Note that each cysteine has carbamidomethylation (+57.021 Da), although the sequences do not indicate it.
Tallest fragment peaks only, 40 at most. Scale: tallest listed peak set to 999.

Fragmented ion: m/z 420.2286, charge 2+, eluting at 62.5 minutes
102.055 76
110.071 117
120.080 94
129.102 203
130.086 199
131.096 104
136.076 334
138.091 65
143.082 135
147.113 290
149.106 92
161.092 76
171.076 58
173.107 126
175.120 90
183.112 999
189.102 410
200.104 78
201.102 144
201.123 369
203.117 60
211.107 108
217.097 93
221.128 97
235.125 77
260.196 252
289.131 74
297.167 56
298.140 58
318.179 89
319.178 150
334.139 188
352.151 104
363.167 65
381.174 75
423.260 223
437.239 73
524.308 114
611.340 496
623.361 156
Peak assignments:
a1: 102.055
y1-H2O: 129.102
y1-NH3: 130.086
imm. Y: 136.076
y1: 147.113
a2: 201.123
b2-H2O: 211.107
y2: 260.196
y5-H2O++: 297.167
b3-H2O: 298.140
internal STY-H2O: 334.139
internal STY: 352.151
y3: 423.260
y4: 524.308
y5: 611.340
Proposed peptide: EVSTYLK (99%)
PTMs: none; Chemical formula: C38H62N8O13; Calculated mass: 838.4436 Da; Observed mass: 838.443 Da

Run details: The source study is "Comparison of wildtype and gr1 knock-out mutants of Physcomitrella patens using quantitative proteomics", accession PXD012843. Origin (species): Physcomitrium patens. Sample conditions: material: protonema; treatment: high light; time: 1 h; mixed genotypes: wild type background (plastid roGFP2 sensor line) and gr1 knockout. enzyme=trypsin. Measured on Q Exactive (HCD).